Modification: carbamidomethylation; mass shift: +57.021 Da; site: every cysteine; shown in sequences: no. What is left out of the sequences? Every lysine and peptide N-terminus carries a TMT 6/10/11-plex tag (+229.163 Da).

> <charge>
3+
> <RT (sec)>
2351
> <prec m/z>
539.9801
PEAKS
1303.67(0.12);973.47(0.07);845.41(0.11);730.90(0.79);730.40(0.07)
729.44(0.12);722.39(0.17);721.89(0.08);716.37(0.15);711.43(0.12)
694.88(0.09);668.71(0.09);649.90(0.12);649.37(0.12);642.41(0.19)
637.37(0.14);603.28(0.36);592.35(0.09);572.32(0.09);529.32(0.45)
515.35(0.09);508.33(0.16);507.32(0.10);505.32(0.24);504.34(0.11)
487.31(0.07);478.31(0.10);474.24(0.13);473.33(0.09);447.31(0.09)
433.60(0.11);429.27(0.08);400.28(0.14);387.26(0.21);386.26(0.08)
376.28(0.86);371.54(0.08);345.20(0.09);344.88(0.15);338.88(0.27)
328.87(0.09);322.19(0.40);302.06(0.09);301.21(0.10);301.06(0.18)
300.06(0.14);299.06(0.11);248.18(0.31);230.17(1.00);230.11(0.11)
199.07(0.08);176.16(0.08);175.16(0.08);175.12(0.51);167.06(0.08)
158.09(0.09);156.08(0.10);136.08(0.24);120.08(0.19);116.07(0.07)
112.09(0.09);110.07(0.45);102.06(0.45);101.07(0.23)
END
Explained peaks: y1 (175.12); y4(2+) (387.26); y6(2+) (508.33); y8(2+) (637.37); b1 (345.20); b2 (474.24); b3 (603.28); b4 (716.37); b5 (845.41); b6 (973.47); y1-17 (158.09); y2-17 (515.35); imm Q (101.07); imm E (102.06); imm R-17 (112.09); cleaved tag (230.17)
Best match: DEEIEQIKR
Reliability: high, 99%
Other possibilities: none in contention
Modifications: only the fixed ones
Molecular formula: C64[13C]8H122N16[15N]2O23
Theoretical neutral mass: 1616.9139 Da
Matched intensity: 32%
Bonds covered: 7 of 8
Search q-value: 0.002
Order not fixed by the main ion series: I7-K8

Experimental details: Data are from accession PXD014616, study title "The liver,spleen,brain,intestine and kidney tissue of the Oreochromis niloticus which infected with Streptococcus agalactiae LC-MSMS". Species: Oreochromis niloticus niloticus. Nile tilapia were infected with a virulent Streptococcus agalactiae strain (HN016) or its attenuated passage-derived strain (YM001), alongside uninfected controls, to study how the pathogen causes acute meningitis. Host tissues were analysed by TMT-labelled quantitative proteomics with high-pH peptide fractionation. Recorded for this sample: fraction: 5. Proteins were subjected to digestion with trypsin. The measurements used Q Exactive as the mass spectrometer and HCD for fragmentation.